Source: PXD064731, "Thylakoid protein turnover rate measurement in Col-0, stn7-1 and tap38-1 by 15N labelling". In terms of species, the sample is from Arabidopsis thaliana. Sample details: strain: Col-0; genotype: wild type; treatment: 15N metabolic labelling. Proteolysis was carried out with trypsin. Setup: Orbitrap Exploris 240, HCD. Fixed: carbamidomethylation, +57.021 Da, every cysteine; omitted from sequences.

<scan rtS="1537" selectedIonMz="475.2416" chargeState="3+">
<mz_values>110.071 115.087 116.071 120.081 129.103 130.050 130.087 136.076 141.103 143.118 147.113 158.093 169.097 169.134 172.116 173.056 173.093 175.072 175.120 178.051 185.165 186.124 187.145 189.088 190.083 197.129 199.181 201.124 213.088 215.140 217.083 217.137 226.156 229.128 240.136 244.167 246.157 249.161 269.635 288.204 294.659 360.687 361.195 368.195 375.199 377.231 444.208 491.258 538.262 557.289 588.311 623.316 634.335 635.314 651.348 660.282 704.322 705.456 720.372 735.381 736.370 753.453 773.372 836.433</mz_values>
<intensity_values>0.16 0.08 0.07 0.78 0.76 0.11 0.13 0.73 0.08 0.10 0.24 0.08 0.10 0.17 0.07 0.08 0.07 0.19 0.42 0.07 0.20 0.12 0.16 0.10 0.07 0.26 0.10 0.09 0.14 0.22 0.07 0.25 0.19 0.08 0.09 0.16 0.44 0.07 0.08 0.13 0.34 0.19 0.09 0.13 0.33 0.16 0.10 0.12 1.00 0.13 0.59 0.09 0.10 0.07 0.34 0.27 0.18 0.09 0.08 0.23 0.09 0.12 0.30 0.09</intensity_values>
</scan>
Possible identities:
- SEKDAELLYEAR	high
Modified residues: none | Calculated monoisotopic mass: 1422.6991 Da | Matched intensity: 35% | Bond coverage: 8 of 11 | From protein: GATA-type transcription activator N-terminal domain-containing protein (At3g56290, A0A384KZA2) | Protein positions: 72-83 | Organism: Arabidopsis thaliana | Observed mass: 1422.703 Da | Order not shown by the fragments: S1-E2, D4-E6
Ions assigned: 538.262 (y4); 136.076 (imm(Y)); 246.157 (y2); 175.120 (y1); 651.348 (y5); 375.199 (y3); 773.372 (b7); 660.282 (b6); 444.208 (internal EKDA); 189.088 (a2); 269.635 (y4(2+)); 229.128 (y2-NH3); 158.093 (y1-NH3); 217.083 (b2); 173.093 (b3(2+))
Likely also present: LTFPASSAR, charge 2, m/z 475.26; its peaks: 215.140 (b2); 491.258 (y5); 588.311 (y6); 735.381 (y7); 836.433 (y8)